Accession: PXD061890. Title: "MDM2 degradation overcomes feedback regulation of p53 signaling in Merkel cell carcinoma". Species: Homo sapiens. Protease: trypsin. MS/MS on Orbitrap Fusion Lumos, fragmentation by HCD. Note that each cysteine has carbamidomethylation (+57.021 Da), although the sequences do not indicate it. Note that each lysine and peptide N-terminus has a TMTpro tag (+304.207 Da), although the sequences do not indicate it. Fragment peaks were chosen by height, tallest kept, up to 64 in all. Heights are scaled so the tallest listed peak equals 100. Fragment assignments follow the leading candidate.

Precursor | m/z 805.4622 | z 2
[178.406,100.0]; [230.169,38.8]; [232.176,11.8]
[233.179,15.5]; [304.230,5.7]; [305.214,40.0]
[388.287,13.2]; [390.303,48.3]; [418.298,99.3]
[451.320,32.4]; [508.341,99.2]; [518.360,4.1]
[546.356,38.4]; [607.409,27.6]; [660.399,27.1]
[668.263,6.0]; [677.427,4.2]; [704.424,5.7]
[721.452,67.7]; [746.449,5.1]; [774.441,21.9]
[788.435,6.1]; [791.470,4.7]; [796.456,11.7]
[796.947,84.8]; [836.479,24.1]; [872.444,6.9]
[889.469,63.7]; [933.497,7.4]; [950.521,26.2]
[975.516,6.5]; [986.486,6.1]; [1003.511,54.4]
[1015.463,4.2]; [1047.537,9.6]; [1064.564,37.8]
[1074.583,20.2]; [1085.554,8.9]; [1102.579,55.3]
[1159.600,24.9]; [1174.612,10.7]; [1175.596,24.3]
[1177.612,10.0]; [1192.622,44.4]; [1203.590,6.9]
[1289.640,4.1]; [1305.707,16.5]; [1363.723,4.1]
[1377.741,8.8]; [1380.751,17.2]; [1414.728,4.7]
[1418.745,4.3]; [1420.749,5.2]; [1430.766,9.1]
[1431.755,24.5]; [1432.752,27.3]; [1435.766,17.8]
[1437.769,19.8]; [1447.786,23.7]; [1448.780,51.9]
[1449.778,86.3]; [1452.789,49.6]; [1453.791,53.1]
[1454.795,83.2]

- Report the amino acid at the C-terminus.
  K, that is, lysine.

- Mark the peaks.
  451.320 y1 +K; 508.341 y2 +G; 607.409 y3 +V; 721.452 y4 +N; 836.479 y5 +D; 950.521 y6 +N; 1064.564 y7 +N; 1192.622 y8 +Q; 418.298 b1 +I; 546.356 b2 +Q; 660.399 b3 +N; 774.441 b4 +N; 889.469 b5 +D; 1003.511 b6 +N; 1102.579 b7 +V; 1159.600 b8 +G; 704.424 y4-NH3; 933.497 y6-NH3; 1047.537 y7-NH3; 1174.612 y8-H2O; 1175.596 y8-NH3; 872.444 b5-NH3; 986.486 b6-NH3; 1085.554 b7-NH3; 390.303 a1; 518.360 a2; 746.449 a4; 975.516 a6; 1074.583 a7; 796.456 parent-H2O 2+; 796.947 parent-NH3 2+; 305.214 cleaved tag

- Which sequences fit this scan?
  * IQNNDNVGK: 99%

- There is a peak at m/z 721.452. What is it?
  The ion observed at m/z 721.452 is y4. It represents the last 4 residues (NVGK), charge 1+.

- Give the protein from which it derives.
  Serine/arginine-rich splicing factor 4 (SRSF4, Q08170), residues 277 to 285.

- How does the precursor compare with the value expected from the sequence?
  Theoretical m/z = 805.4613, thus error = +1.1 ppm.

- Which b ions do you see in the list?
  b1, b2, b3, b4, b5, b6, b7 and b8.